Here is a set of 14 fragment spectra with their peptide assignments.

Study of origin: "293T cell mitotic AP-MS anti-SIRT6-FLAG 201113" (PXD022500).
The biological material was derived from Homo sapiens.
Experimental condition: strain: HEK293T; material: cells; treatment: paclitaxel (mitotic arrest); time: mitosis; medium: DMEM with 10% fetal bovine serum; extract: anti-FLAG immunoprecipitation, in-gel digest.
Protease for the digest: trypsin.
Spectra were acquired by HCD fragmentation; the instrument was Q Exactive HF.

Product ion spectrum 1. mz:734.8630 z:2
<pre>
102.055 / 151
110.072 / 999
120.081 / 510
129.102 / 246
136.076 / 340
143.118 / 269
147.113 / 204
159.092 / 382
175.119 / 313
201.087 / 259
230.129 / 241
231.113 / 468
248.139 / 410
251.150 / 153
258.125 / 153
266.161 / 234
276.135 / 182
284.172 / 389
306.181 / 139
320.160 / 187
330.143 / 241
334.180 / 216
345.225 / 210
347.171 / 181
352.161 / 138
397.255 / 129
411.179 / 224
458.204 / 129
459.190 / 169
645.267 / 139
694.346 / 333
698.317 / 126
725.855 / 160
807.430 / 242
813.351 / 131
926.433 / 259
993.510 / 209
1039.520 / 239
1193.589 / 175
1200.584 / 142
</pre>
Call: QFAEWIC(cam)HLHK
Probability correct: 0.99
Runners-up: n/a
Modified residues: carbamidomethylation on C7; Calculated mass: 1467.7081 Da; Explained intensity: 66%; Bond coverage: 8 of 10; Observed mass: 1467.711 Da
Peaks accounted for: 102.055 E immonium | 110.072 H immonium | 120.081 F immonium | 129.102 y1-H2O | 147.113 y1 | 159.092 W immonium | 201.087 internal AE | 248.139 a2 | 251.150 internal HL | 258.125 b2-H2O | 266.161 y2-H2O | 276.135 b2 | 284.172 y2 | 330.143 b3-NH3 | 347.171 b3 | 397.255 y3 | 411.179 internal IC(cam)H | 458.204 b4-H2O | 459.190 b4-NH3 | 645.267 b5-NH3 | 694.346 y5 | 725.855 precursor-H2O^2 | 807.430 y6 | 993.510 y7 | 1193.589 y9

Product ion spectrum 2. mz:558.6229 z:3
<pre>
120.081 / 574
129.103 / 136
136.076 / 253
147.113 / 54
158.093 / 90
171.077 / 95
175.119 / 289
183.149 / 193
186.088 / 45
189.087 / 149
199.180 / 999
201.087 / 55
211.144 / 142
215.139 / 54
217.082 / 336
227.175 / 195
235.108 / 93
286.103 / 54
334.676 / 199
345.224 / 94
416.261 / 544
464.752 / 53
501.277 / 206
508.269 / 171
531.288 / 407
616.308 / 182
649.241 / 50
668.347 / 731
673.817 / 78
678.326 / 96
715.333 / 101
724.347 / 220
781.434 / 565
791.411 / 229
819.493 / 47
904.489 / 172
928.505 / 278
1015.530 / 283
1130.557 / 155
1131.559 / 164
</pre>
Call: LITDTDSFLHDAGLR
Probability correct: 0.99
Runners-up: n/a
Modified residues: none; Calculated mass: 1672.8420 Da; Explained intensity: 79%; Bond coverage: 12 of 14; Observed mass: 1672.847 Da
Peaks accounted for: 120.081 F immonium | 158.093 y1-NH3 | 175.119 y1 | 189.087 internal TD-CO | 199.180 a2 | 215.139 internal IT | 217.082 internal TD | 227.175 b2 | 235.108 internal SF | 334.676 y6^2 | 345.224 y3 | 416.261 y4 | 464.752 y8^2 | 508.269 y9^2 | 531.288 y5 | 616.308 y11^2 | 668.347 y6 | 673.817 y12^2 | 715.333 y13-H2O^2 | 724.347 y13^2 | 781.434 y7 | 928.505 y8 | 1015.530 y9 | 1130.557 y10 | 1131.559 y10 M+1

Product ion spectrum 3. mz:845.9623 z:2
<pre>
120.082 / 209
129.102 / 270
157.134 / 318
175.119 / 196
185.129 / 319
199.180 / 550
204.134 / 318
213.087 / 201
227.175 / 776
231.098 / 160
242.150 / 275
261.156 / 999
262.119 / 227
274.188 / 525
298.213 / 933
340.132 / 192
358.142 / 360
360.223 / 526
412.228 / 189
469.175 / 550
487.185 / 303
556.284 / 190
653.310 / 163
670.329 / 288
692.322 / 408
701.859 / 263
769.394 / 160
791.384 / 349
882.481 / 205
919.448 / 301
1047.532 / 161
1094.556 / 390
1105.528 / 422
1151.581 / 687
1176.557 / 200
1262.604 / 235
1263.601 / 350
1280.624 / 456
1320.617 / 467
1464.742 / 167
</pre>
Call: IIAIEGPDLVNGSHQK
Probability correct: 0.99
Runners-up: n/a
Modified residues: none; Calculated mass: 1689.9050 Da; Explained intensity: 47%; Bond coverage: 10 of 15; Observed mass: 1689.910 Da
Peaks accounted for: 129.102 y1-H2O | 157.134 internal IA-CO | 185.129 internal IA | 199.180 a2 | 213.087 internal PD | 227.175 b2 | 298.213 b3 | 412.228 y3 | 556.284 y5 | 670.329 y6 | 769.394 y7 | 882.481 y8 | 1094.556 y10 | 1151.581 y11 | 1262.604 y12-H2O | 1263.601 y12-NH3 | 1280.624 y12 | 1464.742 y14

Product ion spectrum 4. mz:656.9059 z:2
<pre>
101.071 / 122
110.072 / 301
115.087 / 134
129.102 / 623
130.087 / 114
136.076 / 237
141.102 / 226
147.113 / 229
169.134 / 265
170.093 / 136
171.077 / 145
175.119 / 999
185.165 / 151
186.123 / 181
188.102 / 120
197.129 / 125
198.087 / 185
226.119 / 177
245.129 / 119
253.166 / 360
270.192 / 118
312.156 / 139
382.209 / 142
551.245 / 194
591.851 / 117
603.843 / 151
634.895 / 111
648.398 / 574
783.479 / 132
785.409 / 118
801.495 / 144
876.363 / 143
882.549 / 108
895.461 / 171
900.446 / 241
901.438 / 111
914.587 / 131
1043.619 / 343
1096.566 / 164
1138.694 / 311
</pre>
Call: IRELTAVVQKR
Probability correct: 0.99
Runners-up: n/a
Modified residues: none; Calculated mass: 1311.7987 Da; Explained intensity: 42%; Bond coverage: 6 of 10; Observed mass: 1311.797 Da
Peaks accounted for: 101.071 Q immonium | 175.119 y1 | 253.166 b2-NH3 | 270.192 b2 | 382.209 b3-NH3 | 591.851 y10-NH3^2 | 648.398 precursor-NH3^2 | 783.479 b7 | 801.495 y7 | 882.549 b8 | 914.587 y8 | 1043.619 y9 | 1138.694 b10

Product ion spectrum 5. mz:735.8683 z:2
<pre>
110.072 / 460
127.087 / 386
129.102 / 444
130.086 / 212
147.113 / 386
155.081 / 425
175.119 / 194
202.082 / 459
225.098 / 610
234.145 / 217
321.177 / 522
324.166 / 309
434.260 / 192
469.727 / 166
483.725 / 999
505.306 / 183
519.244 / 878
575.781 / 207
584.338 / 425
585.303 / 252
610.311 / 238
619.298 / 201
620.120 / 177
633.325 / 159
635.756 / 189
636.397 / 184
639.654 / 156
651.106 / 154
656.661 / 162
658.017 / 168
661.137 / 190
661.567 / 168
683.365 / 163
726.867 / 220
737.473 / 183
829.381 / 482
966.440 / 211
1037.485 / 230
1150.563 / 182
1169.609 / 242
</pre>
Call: VREEWEHAISSK
Probability correct: 0.98
Runners-up: n/a
Modified residues: none; Calculated mass: 1469.7263 Da; Explained intensity: 50%; Bond coverage: 6 of 11; Observed mass: 1469.722 Da
Peaks accounted for: 110.072 H immonium | 129.102 y1-H2O | 130.086 y1-NH3 | 147.113 y1 | 234.145 y2 | 321.177 y3 | 434.260 y4 | 483.725 b7^2 | 519.244 b8^2 | 575.781 b9^2 | 619.298 b10^2 | 726.867 precursor-H2O^2 | 829.381 b6 | 966.440 b7 | 1037.485 b8 | 1150.563 b9

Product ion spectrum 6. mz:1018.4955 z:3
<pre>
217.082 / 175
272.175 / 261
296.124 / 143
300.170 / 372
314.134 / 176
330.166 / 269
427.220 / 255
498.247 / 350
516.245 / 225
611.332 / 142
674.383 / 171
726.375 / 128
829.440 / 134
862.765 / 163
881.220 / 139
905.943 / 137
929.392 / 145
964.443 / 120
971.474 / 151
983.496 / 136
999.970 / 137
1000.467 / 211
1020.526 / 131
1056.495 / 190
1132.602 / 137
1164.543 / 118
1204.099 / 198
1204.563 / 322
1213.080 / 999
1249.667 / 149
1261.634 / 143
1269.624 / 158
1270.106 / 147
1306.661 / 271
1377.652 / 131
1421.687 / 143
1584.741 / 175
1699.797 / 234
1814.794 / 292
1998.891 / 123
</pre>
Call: LWSEIPSEIAIDDYDSSGASKDEIKER
Probability correct: 0.99
Runners-up: n/a
Modified residues: none; Calculated mass: 3052.4513 Da; Explained intensity: 72%; Bond coverage: 14 of 26; Observed mass: 3052.465 Da
Peaks accounted for: 217.082 internal SE | 272.175 a2 | 296.124 internal PSE-H2O | 300.170 b2 | 314.134 internal PSE | 330.166 internal SEI | 427.220 internal SEIP | 516.245 b4 | 674.383 y5 | 726.375 b6 | 964.443 y17^2 | 999.970 y18^2 | 1000.467 y18^2 M+1 | 1056.495 y19^2 | 1132.602 y10 | 1164.543 y21^2 | 1204.563 y22-NH3^2 | 1213.080 y22^2 | 1269.624 y23^2 | 1306.661 y12 | 1377.652 y25^2 | 1421.687 y13 | 1584.741 y14 | 1699.797 y15 | 1814.794 y16 | 1998.891 y18

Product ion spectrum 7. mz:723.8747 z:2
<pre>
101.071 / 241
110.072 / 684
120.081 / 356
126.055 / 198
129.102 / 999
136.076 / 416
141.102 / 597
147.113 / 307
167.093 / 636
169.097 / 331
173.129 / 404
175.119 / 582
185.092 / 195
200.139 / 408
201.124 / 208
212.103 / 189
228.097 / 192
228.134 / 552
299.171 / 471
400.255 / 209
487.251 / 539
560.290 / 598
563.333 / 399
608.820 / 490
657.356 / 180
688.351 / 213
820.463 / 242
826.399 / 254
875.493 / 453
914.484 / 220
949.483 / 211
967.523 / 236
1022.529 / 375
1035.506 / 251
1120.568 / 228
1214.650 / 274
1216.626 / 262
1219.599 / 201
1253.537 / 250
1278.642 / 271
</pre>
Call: QTPPPVSATSGTFR via the M+1 peak
Probability correct: 0.85
Runners-up: n/a
Modified residues: none; Calculated mass: 1444.7310 Da; Explained intensity: 27%; Bond coverage: 5 of 13; Observed mass: 1445.735 Da (M+1 peak)
Peaks accounted for: 101.071 a1 | 120.081 F immonium | 175.119 y1 | 212.103 b2-H2O | 299.171 a3 | 560.290 y11^2 | 608.820 y12^2 | 826.399 y8 | 1022.529 y10 | 1216.626 y12

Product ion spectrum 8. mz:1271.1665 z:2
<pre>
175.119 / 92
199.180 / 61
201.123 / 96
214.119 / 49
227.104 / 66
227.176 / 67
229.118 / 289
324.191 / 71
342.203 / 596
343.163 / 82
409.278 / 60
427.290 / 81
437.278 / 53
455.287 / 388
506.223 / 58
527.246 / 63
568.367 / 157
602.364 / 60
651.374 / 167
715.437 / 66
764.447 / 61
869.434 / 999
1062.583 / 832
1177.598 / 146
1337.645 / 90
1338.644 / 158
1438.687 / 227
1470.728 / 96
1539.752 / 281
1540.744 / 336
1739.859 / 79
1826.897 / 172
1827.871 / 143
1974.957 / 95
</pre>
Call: EVLIIFSSLTTC(cam)DPSNIYDLIK
Probability correct: 0.99
Runners-up: n/a
Modified residues: carbamidomethylation on C12; Calculated mass: 2540.3084 Da; Explained intensity: 69%; Bond coverage: 13 of 21; Observed mass: 2540.318 Da
Peaks accounted for: 199.180 internal LI-CO | 201.123 a2 | 227.176 internal LI | 229.118 b2 | 324.191 b3-H2O | 342.203 b3 | 427.290 a4 | 437.278 b4-H2O | 455.287 b4 | 506.223 internal NIYD | 568.367 b5 | 651.374 y5 | 715.437 b6 | 764.447 y6 | 1062.583 y9 | 1177.598 y10 | 1337.645 y11 | 1438.687 y12 | 1539.752 y13 | 1540.744 y13 M+1 | 1739.859 y15 | 1826.897 y16

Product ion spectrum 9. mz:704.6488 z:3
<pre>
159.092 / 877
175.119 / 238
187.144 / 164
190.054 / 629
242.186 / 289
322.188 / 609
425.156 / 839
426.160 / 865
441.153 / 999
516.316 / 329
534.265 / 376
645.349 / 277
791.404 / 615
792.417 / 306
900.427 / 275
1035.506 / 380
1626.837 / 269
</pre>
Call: (ac)-M(ox)DWGTELWDQFEVLER
Probability correct: 0.90
Runners-up: n/a
Modified residues: acetylation on the N-terminus and oxidation on M1; Calculated mass: 2110.9306 Da; Explained intensity: 36%; Bond coverage: 6 of 15; Observed mass: 2110.925 Da
Peaks accounted for: 159.092 W immonium | 175.119 y1 | 190.054 b1 | 516.316 y4 | 645.349 y5 | 792.417 y6 | 1035.506 y8

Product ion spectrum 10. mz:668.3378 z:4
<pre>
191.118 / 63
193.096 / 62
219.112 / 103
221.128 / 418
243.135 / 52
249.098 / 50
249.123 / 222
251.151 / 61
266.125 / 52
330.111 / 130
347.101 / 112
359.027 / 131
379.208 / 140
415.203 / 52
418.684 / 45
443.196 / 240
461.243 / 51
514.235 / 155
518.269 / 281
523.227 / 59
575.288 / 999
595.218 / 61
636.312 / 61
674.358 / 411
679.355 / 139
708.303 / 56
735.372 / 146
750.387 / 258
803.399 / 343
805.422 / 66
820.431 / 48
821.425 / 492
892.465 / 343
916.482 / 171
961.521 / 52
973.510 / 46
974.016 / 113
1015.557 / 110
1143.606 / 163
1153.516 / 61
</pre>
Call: TFADC(cam)IQALLEQHQVLEVGGNTAR
Probability correct: 0.90
Runners-up: n/a
Modified residues: carbamidomethylation on C5; Calculated mass: 2669.3231 Da; Explained intensity: 57%; Bond coverage: 11 of 23; Observed mass: 2669.322 Da
Peaks accounted for: 191.118 internal FA-CO | 219.112 internal FA | 221.128 a2 | 243.135 internal LE | 249.123 b2 | 266.125 internal QH | 347.101 internal ADC(cam) | 461.243 y4 | 518.269 y5 | 523.227 internal EQHQ | 575.288 y6 | 595.218 b5 | 674.358 y7 | 708.303 b6 | 803.399 y8 | 916.482 y9 | 973.510 y18-NH3^2 | 1015.557 y10 | 1143.606 y11

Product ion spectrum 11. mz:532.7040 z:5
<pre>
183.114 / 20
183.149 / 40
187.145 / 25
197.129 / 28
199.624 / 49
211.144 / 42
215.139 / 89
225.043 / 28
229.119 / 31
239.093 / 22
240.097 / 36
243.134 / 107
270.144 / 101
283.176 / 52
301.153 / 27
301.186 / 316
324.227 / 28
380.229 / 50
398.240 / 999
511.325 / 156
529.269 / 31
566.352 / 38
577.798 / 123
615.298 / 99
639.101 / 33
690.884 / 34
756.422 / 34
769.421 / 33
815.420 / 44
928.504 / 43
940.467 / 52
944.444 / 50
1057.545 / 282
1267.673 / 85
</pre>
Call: LTEVKDELEPLLELVEQGIIPPGK
Probability correct: 0.90
Runners-up: n/a
Modified residues: none; Calculated mass: 2658.4731 Da; Explained intensity: 83%; Bond coverage: 10 of 23; Observed mass: 2658.484 Da
Peaks accounted for: 183.149 internal PL-CO | 187.145 a2 | 197.129 b2-H2O | 199.624 y4^2 | 211.144 internal PL | 215.139 b2 | 229.119 internal EV | 243.134 internal EL | 283.176 y3-H2O | 301.186 y3 | 324.227 internal PLL | 380.229 y4-H2O | 398.240 y4 | 511.325 y5 | 529.269 b9^2 | 566.352 internal PLLEL | 577.798 b10^2 | 690.884 b12^2 | 815.420 b7 | 928.504 b8 | 1057.545 b9 | 1267.673 b11

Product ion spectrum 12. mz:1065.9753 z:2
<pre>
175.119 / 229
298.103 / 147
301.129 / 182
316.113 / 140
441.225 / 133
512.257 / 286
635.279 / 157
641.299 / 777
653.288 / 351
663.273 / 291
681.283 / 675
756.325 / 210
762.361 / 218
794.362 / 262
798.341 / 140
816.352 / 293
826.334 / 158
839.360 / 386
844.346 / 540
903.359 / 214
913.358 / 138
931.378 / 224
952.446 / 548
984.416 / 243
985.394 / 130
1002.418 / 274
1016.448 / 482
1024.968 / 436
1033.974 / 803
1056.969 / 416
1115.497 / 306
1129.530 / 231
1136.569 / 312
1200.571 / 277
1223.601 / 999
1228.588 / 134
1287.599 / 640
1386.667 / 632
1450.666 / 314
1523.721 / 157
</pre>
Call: EADLDHYSAIIM(ox)DEAHER
Probability correct: 0.99
Runners-up: n/a
Modified residues: oxidation on M12; Calculated mass: 2129.9324 Da; Explained intensity: 94%; Bond coverage: 13 of 17; Observed mass: 2129.936 Da
Peaks accounted for: 175.119 y1 | 298.103 b3-H2O | 301.129 internal HY | 316.113 b3 | 441.225 y3 | 512.257 y4 | 641.299 y5 | 653.288 a6 | 663.273 b6-H2O | 681.283 b6 | 756.325 y6 | 762.361 y13-CH4SO^2 | 794.362 y13^2 | 816.352 a7 | 826.334 b7-H2O | 839.360 y7-CH4SO | 844.346 b7 | 903.359 y7 | 913.358 b8-H2O | 931.378 b8 | 952.446 y8-CH4SO | 984.416 b9-H2O | 1002.418 b9 | 1016.448 y8 | 1033.974 precursor-CH4SO^2 | 1056.969 precursor-H2O^2 | 1115.497 b10 | 1129.530 y9 | 1136.569 y10-CH4SO | 1200.571 y10 | 1223.601 y11-CH4SO | 1228.588 b11 | 1287.599 y11 | 1386.667 y12-CH4SO | 1450.666 y12 | 1523.721 y13-CH4SO

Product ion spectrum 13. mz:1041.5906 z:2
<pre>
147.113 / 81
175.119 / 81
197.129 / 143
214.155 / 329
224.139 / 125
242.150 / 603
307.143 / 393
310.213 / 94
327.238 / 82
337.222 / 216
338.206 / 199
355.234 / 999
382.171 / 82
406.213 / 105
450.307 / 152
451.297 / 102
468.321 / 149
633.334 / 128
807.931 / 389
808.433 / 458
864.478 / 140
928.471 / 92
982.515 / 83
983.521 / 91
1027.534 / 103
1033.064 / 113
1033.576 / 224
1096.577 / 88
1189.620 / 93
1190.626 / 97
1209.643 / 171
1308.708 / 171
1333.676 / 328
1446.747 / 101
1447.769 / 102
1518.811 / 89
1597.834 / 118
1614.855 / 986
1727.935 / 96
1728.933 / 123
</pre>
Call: QLILPALGSGKEELNLVC(cam)K
Probability correct: 0.99
Runners-up: n/a
Modified residues: carbamidomethylation on C18; Calculated mass: 2081.1555 Da; Explained intensity: 81%; Bond coverage: 10 of 18; Observed mass: 2081.167 Da
Peaks accounted for: 147.113 y1 | 214.155 a2 | 224.139 b2-H2O | 242.150 b2 | 307.143 y2 | 327.238 a3 | 337.222 b3-H2O | 338.206 b3-NH3 | 355.234 b3 | 406.213 y3 | 450.307 b4-H2O | 451.297 b4-NH3 | 468.321 b4 | 633.334 y5 | 807.931 y15^2 | 808.433 y15^2 M+1 | 864.478 y16^2 | 1033.064 precursor-NH3^2 | 1189.620 y10 | 1190.626 y10 M+1 | 1333.676 y12 | 1446.747 y13 | 1597.834 y15-NH3 | 1614.855 y15 | 1727.935 y16 | 1728.933 y16 M+1

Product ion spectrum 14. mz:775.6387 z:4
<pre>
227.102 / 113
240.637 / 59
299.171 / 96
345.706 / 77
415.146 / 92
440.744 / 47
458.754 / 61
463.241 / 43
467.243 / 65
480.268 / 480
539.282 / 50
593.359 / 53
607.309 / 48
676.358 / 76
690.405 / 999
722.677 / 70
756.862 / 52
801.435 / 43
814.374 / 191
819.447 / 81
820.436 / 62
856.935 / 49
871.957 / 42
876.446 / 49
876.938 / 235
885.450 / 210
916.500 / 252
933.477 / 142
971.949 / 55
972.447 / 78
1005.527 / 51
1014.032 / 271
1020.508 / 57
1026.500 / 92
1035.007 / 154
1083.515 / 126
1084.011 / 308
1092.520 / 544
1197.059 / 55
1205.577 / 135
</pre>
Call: QLSIDTRPFRPASEGNPSDDPEPLPAHR
Probability correct: 0.90
Runners-up: n/a
Modified residues: none; Calculated mass: 3098.5170 Da; Explained intensity: 74%; Bond coverage: 6 of 27; Observed mass: 3098.526 Da
Peaks accounted for: 227.102 internal PE | 240.637 y4^2 | 345.706 y6^2 | 415.146 internal PSDD | 458.754 y8^2 | 463.241 y4-NH3 | 480.268 y4 | 539.282 b5-H2O | 690.405 y6 | 801.435 y7-H2O | 819.447 y7 | 876.446 b16-H2O^2 | 876.938 b16-NH3^2 | 885.450 b16^2 | 916.500 y8 | 1026.500 b19-NH3^2 | 1035.007 b19^2 | 1083.515 b20-H2O^2 | 1084.011 b20-NH3^2 | 1092.520 b20^2 | 1197.059 b22-NH3^2 | 1205.577 b22^2